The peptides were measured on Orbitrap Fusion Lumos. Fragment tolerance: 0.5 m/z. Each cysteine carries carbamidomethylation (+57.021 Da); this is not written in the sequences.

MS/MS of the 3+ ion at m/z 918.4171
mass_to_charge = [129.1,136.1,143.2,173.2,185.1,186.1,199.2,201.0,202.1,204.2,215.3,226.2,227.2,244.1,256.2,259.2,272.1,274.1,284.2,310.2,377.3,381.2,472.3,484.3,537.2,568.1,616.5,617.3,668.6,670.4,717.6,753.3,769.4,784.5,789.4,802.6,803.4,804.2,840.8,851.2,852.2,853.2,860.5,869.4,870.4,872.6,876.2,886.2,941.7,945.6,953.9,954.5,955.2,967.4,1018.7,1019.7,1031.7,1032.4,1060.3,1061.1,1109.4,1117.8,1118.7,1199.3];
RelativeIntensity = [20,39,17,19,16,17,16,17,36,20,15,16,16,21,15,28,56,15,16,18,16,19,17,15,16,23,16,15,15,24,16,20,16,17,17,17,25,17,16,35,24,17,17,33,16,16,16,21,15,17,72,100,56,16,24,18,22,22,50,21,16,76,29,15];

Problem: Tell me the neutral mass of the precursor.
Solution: 2752.229 Da; that is (m/z − 1.00728) times 3.

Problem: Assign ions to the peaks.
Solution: 272.1 y2, 753.3 y6, 377.3 y6^2, 784.5 y13^2, 840.8 y14^2, 953.9 y16^2, 1018.7 y17^2, 1109.4 y18^2, 202.1 b2, 259.2 b3, 537.2 b5, 1060.3 y18-H3PO4^2, 1117.8 y19-H3PO4^2, 1199.3 y20-H3PO4^2, 185.1 b2-NH3, 136.1 Imm-Y

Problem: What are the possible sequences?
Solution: NSGYDT[Phospho]EPEIIEETNIDRVPEPR (0.98)

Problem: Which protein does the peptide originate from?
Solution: UPF0606 protein KIAA1549L (KIAA1549L, Q6ZVL6), residues 1502 to 1524.

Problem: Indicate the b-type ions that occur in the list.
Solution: b2, b3 and b5.